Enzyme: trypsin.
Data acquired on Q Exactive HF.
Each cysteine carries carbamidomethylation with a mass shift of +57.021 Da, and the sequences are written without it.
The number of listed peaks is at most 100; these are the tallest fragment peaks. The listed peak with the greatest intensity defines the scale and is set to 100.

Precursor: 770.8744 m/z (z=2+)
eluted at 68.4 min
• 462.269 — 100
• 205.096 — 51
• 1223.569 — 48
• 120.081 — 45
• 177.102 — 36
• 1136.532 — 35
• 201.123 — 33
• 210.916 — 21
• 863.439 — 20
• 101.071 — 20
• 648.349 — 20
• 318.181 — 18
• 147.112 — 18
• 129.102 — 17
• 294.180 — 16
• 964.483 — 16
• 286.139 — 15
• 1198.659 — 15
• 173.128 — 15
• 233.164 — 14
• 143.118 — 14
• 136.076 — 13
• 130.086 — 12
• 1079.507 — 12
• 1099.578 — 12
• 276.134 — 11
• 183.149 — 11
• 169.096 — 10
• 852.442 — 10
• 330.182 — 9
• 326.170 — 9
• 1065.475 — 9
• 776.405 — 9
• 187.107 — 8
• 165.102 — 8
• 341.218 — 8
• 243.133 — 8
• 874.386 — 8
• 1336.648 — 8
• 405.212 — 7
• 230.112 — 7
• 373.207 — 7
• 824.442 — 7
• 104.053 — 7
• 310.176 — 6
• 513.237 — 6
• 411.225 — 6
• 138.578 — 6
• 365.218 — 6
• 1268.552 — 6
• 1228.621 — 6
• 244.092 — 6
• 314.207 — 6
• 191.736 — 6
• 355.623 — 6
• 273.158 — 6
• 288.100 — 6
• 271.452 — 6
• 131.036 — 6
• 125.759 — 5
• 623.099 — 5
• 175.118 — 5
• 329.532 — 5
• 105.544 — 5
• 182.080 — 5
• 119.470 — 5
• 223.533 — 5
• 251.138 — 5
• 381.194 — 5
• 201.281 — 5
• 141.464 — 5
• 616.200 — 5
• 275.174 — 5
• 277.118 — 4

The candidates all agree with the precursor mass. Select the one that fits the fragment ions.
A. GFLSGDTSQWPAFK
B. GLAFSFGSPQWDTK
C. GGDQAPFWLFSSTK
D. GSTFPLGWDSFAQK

Option A. In terms of matched b and y ions, the counts are 15 for A, 1 for B, 1 for C and 2 for D.

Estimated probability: 0.99
Annotation: 147.11 y1 | 294.18 y2 | 365.22 y3 | 462.27 y4 | 648.35 y5 | 776.41 y6 | 863.44 y7 | 964.48 y8 | 1079.51 y9 | 1136.53 y10 | 1223.57 y11 | 1336.65 y12 | 205.10 b2 | 318.18 b3 | 405.21 b4 | 129.10 y1-H2O | 130.09 y1-NH3 | 177.10 a2 | 169.10 int. PA | 101.07 Q immonium | 120.08 F immonium
Probably mixed in: SLLEFQQALTTYK, charge 2, m/z 771.41; its peaks: 201.12 b2 | 310.18 y2 | 314.21 b3 | 411.23 y3 | 824.44 y7 | 1099.58 y9 | 1228.62 y10